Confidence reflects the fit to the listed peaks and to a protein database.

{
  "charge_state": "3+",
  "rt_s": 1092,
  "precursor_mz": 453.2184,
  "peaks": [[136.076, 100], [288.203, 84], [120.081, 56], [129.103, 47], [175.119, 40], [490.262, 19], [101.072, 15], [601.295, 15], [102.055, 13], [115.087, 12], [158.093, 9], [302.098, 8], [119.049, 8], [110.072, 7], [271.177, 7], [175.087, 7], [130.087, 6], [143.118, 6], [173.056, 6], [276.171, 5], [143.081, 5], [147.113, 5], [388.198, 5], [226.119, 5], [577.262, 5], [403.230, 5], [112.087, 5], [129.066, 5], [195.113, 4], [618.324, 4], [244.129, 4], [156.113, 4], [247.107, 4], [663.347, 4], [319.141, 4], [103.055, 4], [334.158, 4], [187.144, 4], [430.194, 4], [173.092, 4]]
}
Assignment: FKDGEYQSDLR
Estimated probability: 99%
Chemical formula: C59H88N16O21; Mass error: +1.7 ppm; Precursor neutral mass: 1356.633 Da; Residues the ladder does not order: F1-K2, D3-E5
Annotation:
m/z 136.076: imm Y
m/z 288.203: y2+
m/z 120.081: imm F
m/z 175.119: y1+
m/z 490.262: y4+
m/z 101.072: imm Q
m/z 601.295: y5-NH3+
m/z 102.055: imm E
m/z 158.093: y1-NH3+
m/z 302.098: int(DGE)
m/z 271.177: y2-NH3+
m/z 173.056: int(DG)
m/z 276.171: b2+
m/z 577.262: b5+
m/z 403.230: y3+
m/z 112.087: imm R-NH3
m/z 618.324: y5+
m/z 244.129: int(KD)
m/z 430.194: int(KDGE)

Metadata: The digest was prepared with trypsin. The instrument in this experiment was Q Exactive.